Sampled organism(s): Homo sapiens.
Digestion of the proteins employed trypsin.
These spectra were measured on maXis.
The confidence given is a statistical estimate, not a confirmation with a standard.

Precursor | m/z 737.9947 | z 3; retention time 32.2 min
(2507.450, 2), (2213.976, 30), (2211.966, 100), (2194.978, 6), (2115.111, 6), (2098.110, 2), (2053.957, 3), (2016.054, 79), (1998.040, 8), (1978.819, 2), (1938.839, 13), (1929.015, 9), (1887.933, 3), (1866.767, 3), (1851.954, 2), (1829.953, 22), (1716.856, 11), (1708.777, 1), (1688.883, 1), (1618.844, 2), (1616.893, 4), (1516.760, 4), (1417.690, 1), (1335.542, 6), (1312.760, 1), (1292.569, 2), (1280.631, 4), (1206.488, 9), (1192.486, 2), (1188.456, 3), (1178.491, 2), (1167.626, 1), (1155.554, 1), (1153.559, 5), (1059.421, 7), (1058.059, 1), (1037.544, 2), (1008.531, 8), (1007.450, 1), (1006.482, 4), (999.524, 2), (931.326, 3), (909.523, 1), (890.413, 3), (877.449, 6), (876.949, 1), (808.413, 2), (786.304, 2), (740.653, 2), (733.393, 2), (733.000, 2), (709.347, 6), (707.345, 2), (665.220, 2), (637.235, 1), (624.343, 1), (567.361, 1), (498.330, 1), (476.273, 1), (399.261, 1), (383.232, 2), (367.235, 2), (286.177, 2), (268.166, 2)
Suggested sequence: unidentified